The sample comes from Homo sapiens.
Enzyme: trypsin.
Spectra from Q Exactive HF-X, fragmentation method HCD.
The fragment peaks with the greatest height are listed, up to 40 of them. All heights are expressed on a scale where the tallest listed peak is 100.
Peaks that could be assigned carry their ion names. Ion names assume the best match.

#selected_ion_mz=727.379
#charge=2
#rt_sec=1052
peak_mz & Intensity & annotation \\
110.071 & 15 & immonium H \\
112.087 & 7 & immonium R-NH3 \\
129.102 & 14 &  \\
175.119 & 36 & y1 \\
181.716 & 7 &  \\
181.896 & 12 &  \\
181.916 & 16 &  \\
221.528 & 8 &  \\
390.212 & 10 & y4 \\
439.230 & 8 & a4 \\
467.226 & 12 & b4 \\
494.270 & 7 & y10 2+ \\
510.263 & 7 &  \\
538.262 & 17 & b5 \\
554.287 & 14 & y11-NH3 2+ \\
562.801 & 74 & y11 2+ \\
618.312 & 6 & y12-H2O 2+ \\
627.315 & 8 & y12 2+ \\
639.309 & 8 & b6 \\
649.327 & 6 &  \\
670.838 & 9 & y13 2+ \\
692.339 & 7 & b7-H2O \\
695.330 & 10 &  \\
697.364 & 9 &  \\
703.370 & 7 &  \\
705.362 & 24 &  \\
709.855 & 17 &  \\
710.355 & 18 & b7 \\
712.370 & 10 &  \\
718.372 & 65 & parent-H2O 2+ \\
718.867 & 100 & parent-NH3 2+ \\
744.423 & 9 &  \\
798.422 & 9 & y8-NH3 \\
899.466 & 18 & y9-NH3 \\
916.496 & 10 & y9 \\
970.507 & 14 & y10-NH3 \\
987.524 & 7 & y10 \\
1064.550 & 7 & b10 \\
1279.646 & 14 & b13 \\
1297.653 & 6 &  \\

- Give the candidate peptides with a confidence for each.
  LSEHATAPTRGSAR [99%]

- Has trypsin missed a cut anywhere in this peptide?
  Missed cleavage count: 1; located after R10.

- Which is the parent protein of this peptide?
  Deoxyuridine 5'-triphosphate nucleotidohydrolase, mitochondrial (DUT, P33316), residues 119 to 132.